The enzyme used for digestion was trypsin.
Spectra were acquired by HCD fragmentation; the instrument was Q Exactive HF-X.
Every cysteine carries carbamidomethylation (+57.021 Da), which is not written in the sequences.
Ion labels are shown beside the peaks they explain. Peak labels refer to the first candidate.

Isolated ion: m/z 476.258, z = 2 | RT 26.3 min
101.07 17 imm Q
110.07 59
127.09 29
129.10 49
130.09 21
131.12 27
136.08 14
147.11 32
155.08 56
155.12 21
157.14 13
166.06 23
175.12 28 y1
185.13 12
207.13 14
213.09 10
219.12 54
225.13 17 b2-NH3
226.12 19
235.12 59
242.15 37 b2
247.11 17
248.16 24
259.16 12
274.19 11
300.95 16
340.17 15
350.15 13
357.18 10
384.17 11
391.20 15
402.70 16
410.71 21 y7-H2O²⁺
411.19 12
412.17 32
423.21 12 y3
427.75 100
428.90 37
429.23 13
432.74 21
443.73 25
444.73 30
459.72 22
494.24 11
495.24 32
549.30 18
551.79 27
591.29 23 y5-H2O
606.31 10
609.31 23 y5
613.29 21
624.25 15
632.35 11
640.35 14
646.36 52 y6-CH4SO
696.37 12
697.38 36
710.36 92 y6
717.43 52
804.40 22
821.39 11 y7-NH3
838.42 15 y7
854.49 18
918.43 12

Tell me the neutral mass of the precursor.
950.501 Da, where the mass equals 2 times (m/z − 1.00728).

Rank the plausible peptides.
IQTSVM[Oxidation]TR 99%

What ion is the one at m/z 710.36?
Peak at m/z 710.36, assigned y6: the last 6 residues (TSVMTR), charge 1+.

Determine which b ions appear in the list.
b2.

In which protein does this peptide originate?
Probable septum site-determining protein MinC (minC, A0A291KD65, Brochothrix thermosphacta), residues 86 to 93.

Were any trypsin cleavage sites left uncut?
Missed sites: 0.